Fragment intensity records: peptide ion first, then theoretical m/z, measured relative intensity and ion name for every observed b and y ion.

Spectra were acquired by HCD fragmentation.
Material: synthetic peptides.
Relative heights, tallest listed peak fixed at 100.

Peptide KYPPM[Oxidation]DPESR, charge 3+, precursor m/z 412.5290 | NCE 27
175.1190 9 y(1)
195.1128 3 b(3)²⁺
243.6392 11 b(4)²⁺
244.6268 34 y(4)²⁺
262.1510 25 y(2)
292.1656 10 b(2)
302.1403 2 y(5)²⁺
317.1569 6 b(5)²⁺
389.2183 24 b(3)
391.1936 22 y(3)
424.1844 10 y(7)²⁺
472.7108 14 y(8)²⁺
486.2711 20 b(4)
488.2463 100 y(4)
603.2733 27 y(5)
633.3065 3 b(5)
748.3334 6 b(6)
750.3087 4 y(6)
847.3615 2 y(7)

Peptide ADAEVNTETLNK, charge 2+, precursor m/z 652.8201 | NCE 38
147.1128 46 y(1)
187.0713 100 b(2)
258.1085 67 b(3)
261.1557 49 y(2)
374.2398 22 y(3)
387.1510 28 b(4)
475.2875 32 y(4)
524.2695 7 y(9)²⁺
604.3301 18 y(5)
705.3777 25 y(6)
819.4207 41 y(7)
918.4891 29 y(8)
1047.5317 13 y(9)

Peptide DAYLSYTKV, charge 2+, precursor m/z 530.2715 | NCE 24
118.0863 6 y(1)
187.0713 28 b(2)
246.1812 11 y(2)
347.2289 10 y(3)
350.1347 63 b(3)
355.7078 1 y(6)²⁺
437.2395 24 y(7)²⁺
463.2187 14 b(4)
471.7320 3 b(8)²⁺
472.7580 1 y(8)²⁺
510.2922 18 y(4)
550.2507 5 b(5)
597.3243 100 y(5)
710.4083 79 y(6)
713.3141 2 b(6)
814.3618 5 b(7)
873.4716 51 y(7)
942.4567 2 b(8)
944.5088 1 y(8)

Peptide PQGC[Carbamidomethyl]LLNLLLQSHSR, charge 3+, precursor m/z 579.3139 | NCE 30
175.1190 9 y(1)
226.1186 19 b(2)
262.1510 8 y(2)
283.1401 6 b(3)
364.1959 20 y(6)²⁺
399.2099 12 y(3)
420.7379 14 y(7)²⁺
443.1707 8 b(4)
477.2800 6 y(8)²⁺
486.2419 36 y(4)
556.2548 22 b(5)
614.3005 67 y(5)
669.3389 27 b(6)
727.3846 100 y(6)
755.9116 20 y(13)²⁺
783.3818 42 b(7)
819.9409 9 y(14)²⁺
840.4686 39 y(7)
896.4658 28 b(8)
1067.5956 12 y(9)

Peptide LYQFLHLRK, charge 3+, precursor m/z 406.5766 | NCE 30
147.1128 54 y(1)
277.1547 4 b(2)
277.1821 32 y(4)²⁺
303.2139 15 y(2)
333.7241 7 y(5)²⁺
401.7159 9 b(6)²⁺
407.2583 57 y(6)²⁺
416.2980 35 y(3)
471.2876 26 y(7)²⁺
536.3085 49 b(8)²⁺
552.8193 100 y(8)²⁺
666.4410 54 y(5)
813.5094 89 y(6)
941.5679 5 y(7)

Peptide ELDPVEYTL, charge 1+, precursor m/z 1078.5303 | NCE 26
233.1496 5 y(2)
358.1609 11 b(3)
455.2137 12 b(4)
525.2555 6 y(4)
554.2820 28 b(5)
683.3246 66 b(6)
721.3767 76 y(6)
836.4036 9 y(7)
846.3880 100 b(7)
947.4357 49 b(8)

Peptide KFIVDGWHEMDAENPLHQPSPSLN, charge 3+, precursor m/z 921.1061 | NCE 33
133.0608 100 y(1)
246.1448 37 y(2)
276.1707 22 b(2)
389.2547 25 b(3)
430.2296 69 y(4)
488.3231 8 b(4)
492.2585 21 b(8)²⁺
517.2617 7 y(5)
556.7798 23 b(9)²⁺
603.3501 21 b(5)
614.3144 34 y(6)
660.3715 7 b(6)
679.8135 15 b(11)²⁺
715.3321 13 b(12)²⁺
779.8534 12 b(13)²⁺
836.8748 26 b(14)²⁺
846.4509 13 b(7)
941.9432 8 b(16)²⁺
1010.4727 18 b(17)²⁺
1074.5020 15 b(18)²⁺
1089.5687 11 y(10)
1358.6198 8 b(11)

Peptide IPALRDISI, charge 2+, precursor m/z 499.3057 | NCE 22
132.1019 3 y(1)
211.1441 5 b(2)
219.1339 6 y(2)
282.1812 1 b(3)
332.2180 1 y(3)
333.7003 1 b(6)²⁺
390.2423 2 b(7)²⁺
394.2372 1 y(7)²⁺
395.2653 1 b(4)
433.7584 7 b(8)²⁺
442.7636 100 y(8)²⁺
447.2449 1 y(4)
551.3664 1 b(5)
603.3461 2 y(5)
666.3933 2 b(6)
716.4301 2 y(6)
779.4774 5 b(7)
787.4672 14 y(7)
866.5094 3 b(8)
884.5200 16 y(8)

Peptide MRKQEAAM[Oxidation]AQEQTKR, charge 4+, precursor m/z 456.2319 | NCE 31
175.1190 51 y(1)
202.6344 10 y(3)²⁺
208.6255 2 b(3)²⁺
266.6637 9 y(4)²⁺
272.6548 17 b(4)²⁺
288.1489 13 b(2)
303.2139 25 y(2)
321.4897 15 b(8)³⁺
331.1850 17 y(5)²⁺
336.5028 3 y(8)³⁺
337.1761 17 b(5)²⁺
345.1688 16 b(9)³⁺
360.1819 3 y(9)³⁺
372.6947 32 b(6)²⁺
387.8549 3 b(10)³⁺
395.2143 20 y(6)²⁺
404.2616 100 y(3)
408.2133 48 b(7)²⁺
430.7329 82 y(7)²⁺
430.8692 3 b(11)³⁺
481.7310 69 b(8)²⁺
504.2506 31 y(8)²⁺
517.2495 55 b(9)²⁺
532.3202 77 y(4)
539.7691 33 y(9)²⁺
544.3024 13 b(4)
564.2933 4 y(14)³⁺
575.2877 16 y(10)²⁺
581.2788 28 b(10)²⁺
639.8090 7 y(11)²⁺
645.8001 11 b(11)²⁺
661.3628 80 y(5)
673.3450 9 b(5)
744.3821 6 b(6)
789.4213 21 y(6)
815.4193 5 b(7)
860.4584 21 y(7)
1033.4917 2 b(9)

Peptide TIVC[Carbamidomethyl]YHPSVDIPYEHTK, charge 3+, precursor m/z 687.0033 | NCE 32
147.1128 5 y(1)
215.1390 79 b(2)
248.1605 9 y(2)
314.2074 8 b(3)
385.2194 23 y(3)
387.6927 25 y(6)²⁺
514.2620 10 y(4)
586.7739 3 b(10)²⁺
643.3159 6 b(11)²⁺
643.3248 6 y(11)²⁺
677.3253 13 y(5)
711.8542 19 y(12)²⁺
774.3781 100 y(6)
793.3859 7 y(13)²⁺
873.4012 28 y(14)²⁺
887.4622 23 y(7)
922.9354 95 y(15)²⁺
979.4775 7 y(16)²⁺
1002.4891 16 y(8)
1101.5575 6 y(9)
1172.5405 21 b(10)
1188.5895 10 y(10)
1285.6245 97 b(11)
1285.6423 97 y(11)
1422.7012 5 y(12)
1585.7645 4 y(13)

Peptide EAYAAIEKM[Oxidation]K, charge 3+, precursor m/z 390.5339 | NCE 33
147.1128 29 y(1)
201.0870 5 b(2)
294.1482 45 y(2)
332.6885 57 y(5)²⁺
364.1503 1 b(3)
368.2071 84 y(6)²⁺
403.7257 100 y(7)²⁺
422.2432 37 y(3)
435.1874 1 b(4)
485.2573 23 y(8)²⁺
520.7759 2 y(9)²⁺
551.2858 74 y(4)
664.3698 45 y(5)
735.4069 38 y(6)
806.4440 19 y(7)